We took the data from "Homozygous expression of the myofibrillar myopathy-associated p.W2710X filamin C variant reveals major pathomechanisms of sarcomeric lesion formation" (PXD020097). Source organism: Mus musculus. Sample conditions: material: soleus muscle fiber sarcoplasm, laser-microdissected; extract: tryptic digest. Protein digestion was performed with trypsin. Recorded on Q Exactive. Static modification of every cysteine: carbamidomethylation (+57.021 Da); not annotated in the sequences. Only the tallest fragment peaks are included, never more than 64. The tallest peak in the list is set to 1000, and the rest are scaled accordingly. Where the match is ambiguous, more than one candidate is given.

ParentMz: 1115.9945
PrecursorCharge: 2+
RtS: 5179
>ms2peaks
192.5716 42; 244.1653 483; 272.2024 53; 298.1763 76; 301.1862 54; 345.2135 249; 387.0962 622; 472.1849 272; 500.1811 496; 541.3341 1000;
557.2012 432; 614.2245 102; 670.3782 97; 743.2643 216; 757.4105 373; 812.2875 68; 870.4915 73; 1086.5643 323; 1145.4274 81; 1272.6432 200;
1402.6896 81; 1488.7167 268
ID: CEN(-nh3)LGGESEWSEISEPVTPK
Conf.: 75%
Observed mass: 2229.974 Da
Fragment ions:
y(2): 244.1653
internal PVT: 298.1763
y(3): 345.2135
b(3): 387.0962
a(4): 472.1849
b(4): 500.1811
y(5): 541.3341
b(5): 557.2012
b(6): 614.2245
y(6): 670.3782
b(7): 743.2643
y(7): 757.4105
b(8)-H2O: 812.2875
y(8): 870.4915
y(10): 1086.5643
b(10): 1145.4274
y(11): 1272.6432
y(13): 1488.7167